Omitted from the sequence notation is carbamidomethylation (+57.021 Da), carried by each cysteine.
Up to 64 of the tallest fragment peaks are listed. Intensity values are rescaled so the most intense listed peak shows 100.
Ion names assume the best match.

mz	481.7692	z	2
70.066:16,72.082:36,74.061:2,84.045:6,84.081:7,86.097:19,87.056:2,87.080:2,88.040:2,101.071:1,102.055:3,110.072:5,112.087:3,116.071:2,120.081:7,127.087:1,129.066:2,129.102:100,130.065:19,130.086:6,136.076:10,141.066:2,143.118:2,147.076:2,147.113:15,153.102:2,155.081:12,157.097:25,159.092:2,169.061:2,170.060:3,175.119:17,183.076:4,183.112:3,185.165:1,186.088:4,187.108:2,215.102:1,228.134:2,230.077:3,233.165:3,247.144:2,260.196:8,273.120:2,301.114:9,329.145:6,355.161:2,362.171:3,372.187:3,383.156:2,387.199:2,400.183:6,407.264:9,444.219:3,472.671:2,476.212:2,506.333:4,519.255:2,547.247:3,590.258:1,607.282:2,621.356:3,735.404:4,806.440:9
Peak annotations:
immonium V: 72.082
immonium K-NH3: 84.081
immonium L/I: 86.097
immonium N: 87.056
immonium D: 88.040
immonium F: 120.081
a_2: 129.102
y_1-NH3: 130.086
y_1: 147.113
b_2: 157.097
int AN: 186.088
int DV-CO: 187.108
int DV: 215.102
b_3: 228.134
int ND: 230.077
int VF: 247.144
y_2: 260.196
int AND: 301.114
int NDV: 329.145
int DVF: 362.171
int VAND: 400.183
y_3: 407.264
int NDVF: 476.212
y_4: 506.333
y_5: 621.356
y_6: 735.404
y_7: 806.440
Suggested sequence: GVANDVFIK
How sure: high
Modifications: none
Elemental formula: C44H71N11O13
Calculated monoisotopic mass: 961.5233 Da
Precursor error: +0.6 ppm
Matched intensity: 67%
Source protein: alpha-D-xyloside xylohydrolase (LOC100808526, I1J6K4)
Protein positions: 399-407
Protein's organism: Glycine max
Observed mass: 961.524 Da

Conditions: Organism: Glycine max. Conditions of this sample: material: leaf; setting: growth chamber, vermiculite; time: 28 days after planting. The protease used was trypsin. Measurements were performed with Q Exactive HF as the instrument.